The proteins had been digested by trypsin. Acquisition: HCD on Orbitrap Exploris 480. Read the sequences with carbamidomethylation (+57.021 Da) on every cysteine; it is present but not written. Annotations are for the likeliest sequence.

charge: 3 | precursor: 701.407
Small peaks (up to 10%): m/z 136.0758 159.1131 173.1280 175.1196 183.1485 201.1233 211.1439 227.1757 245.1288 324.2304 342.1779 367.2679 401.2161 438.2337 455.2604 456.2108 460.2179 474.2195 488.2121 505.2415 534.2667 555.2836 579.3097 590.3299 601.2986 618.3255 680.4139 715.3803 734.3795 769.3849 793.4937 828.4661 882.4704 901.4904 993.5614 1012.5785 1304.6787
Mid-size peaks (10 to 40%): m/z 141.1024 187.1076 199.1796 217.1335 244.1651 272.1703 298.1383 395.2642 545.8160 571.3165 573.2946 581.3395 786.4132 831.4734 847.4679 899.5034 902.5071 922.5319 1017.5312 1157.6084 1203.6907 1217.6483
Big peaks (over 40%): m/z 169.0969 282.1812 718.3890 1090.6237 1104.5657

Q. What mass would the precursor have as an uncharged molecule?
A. 2101.199 Da, obtained as 3 × (m/z − 1.00728).

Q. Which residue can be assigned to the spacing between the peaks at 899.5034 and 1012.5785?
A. Observed difference: 113.0751. Matching residue: leucine or isoleucine (L/I). Residue mass: 113.0841.

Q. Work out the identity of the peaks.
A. {"244.1651": "y2+ +PK", "581.3395": "y5+ +SHL", "680.4139": "y6+ +V", "793.4937": "y7+ +I", "922.5319": "y8+ +E", "993.5614": "y9+ +A", "1090.6237": "y10+ +P", "545.8160": "y10++", "169.0969": "b2+ +AP", "282.1812": "b3+ +I", "395.2642": "b4+ +I", "786.4132": "b8+", "899.5034": "b9+ +L", "1012.5785": "b10+ +L", "902.5071": "y17-NH3++", "769.3849": "b8-NH3+", "882.4704": "b9-NH3+", "141.1024": "a2+", "367.2679": "a4+", "183.1485": "int(PI-CO)", "199.1796": "int(II-CO)", "211.1439": "int(PI)", "227.1757": "int(II)", "298.1383": "int(PAE)", "324.2304": "int(PII)", "342.1779": "int(GGNL)", "136.0758": "imm. Y"}

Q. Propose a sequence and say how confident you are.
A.
* APIIYGGNLLPAEIVSHLPK, probability 99%
Another precursor seems to contribute: VSLSDAIFGLEPR (2+), giving y1+ 175.1196, b2+ 187.1076, y2+ 272.1703, y3+ 401.2161, y5+ 571.3165, y6+ 718.3890, y7+ 831.4734, y9+ 1017.5312, y10+ 1104.5657, y11+ 1217.6483, y12+ 1304.6787